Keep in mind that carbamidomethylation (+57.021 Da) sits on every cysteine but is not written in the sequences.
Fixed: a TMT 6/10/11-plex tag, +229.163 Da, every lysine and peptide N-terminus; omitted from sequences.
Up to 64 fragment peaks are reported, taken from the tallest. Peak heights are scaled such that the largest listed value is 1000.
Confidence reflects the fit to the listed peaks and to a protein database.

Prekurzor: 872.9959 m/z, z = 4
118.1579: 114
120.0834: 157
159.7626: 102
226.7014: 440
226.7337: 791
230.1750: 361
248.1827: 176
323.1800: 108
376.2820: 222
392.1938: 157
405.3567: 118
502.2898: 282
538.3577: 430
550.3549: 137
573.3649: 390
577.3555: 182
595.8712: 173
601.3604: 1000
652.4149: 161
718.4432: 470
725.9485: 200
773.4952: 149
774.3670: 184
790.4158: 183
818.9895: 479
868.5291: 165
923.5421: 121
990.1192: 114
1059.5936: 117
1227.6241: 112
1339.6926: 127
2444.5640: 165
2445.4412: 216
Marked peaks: 376.2820 [y1], 550.3549 [y3], 718.4432 [y5], 538.3577 [y6++], 595.8712 [y7++], 652.4149 [y8++], 725.9485 [y9++], 818.9895 [y10++], 868.5291 [y11++], 502.2898 [b3], 601.3604 [b4], 923.5421 [b8], 573.3649 [a4], 323.1800 [internal PPAG], 120.0834 [immonium F], 230.1750 [cleaved tag]
Potential peptides:
#1 TGNVPPAGSVSAEDELVWFLDKPASSK (90%)
Mods: only the fixed ones | Precursor error: +21.1 ppm | Bonds covered: 12 of 26 | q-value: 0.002 | Order not fixed by the main ion series: T1-N3, P5-G8, S9-L16, P23-A24

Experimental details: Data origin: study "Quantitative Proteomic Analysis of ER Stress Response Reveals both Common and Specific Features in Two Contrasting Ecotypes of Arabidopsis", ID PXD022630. The analysed material came from Arabidopsis thaliana. Experimental condition: material: whole seedlings. The proteins underwent trypsin digestion. The peptide ions were fragmented by HCD; the mass spectrometer was Q Exactive.